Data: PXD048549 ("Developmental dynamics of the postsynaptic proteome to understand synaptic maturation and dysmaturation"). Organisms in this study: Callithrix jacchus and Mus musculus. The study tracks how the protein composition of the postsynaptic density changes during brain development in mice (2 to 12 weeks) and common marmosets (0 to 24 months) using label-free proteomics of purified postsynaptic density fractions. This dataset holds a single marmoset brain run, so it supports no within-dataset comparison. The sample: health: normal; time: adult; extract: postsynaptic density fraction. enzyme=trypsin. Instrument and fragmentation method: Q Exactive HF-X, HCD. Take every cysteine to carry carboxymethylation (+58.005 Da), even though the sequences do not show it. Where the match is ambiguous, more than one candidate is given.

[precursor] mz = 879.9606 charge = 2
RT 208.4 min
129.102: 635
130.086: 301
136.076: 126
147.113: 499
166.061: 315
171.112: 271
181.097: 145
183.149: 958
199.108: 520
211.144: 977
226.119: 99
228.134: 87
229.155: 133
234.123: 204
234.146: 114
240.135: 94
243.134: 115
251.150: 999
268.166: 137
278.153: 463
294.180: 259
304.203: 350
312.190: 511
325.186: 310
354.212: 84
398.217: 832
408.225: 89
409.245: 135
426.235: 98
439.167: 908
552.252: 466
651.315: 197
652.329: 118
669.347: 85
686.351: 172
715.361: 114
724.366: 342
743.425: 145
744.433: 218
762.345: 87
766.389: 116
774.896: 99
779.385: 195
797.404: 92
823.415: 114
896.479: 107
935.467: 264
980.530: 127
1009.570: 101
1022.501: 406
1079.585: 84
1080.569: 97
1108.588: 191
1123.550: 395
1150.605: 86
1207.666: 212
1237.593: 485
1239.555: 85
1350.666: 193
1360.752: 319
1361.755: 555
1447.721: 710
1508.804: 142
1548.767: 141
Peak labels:
147.113  y1 +K
278.153  y2 +M
439.167  y3 +C
552.252  y4 +I
651.315  y5 +V
779.385  y6 +Q
935.467  y8 +GV
1022.501  y9 +S
1123.550  y10 +T
1237.593  y11 +N
1350.666  y12 +L
1447.721  y13 +P
724.366  y13 2+
1548.767  y14 +T
774.896  y14 2+
823.415  y15 2+ +P
211.144  b2 +IP
312.190  b3 +T
409.245  b4 +P
980.530  b10
1108.588  b11 +Q
1207.666  b12 +V
129.102  y1-H2O
130.086  y1-NH3
762.345  y6-NH3
715.361  y13-H2O 2+
766.389  y14-NH3 2+
294.180  b3-H2O
183.149  a2
171.112  int PT-CO
181.097  int PT-H2O
199.108  int PT
228.134  int LN
325.186  int PLN
426.235  int TPLN
Proposed peptide: IPTPLNTSGVQVICMK 99%
Theoretical neutral mass: 1757.9056 Da
Precursor error: +0.6 ppm
Matched intensity: 66%
Cleavages seen: 14 of 15
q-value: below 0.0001
Observed mass: 1757.907 Da
Stretches of unproven order: G9-V10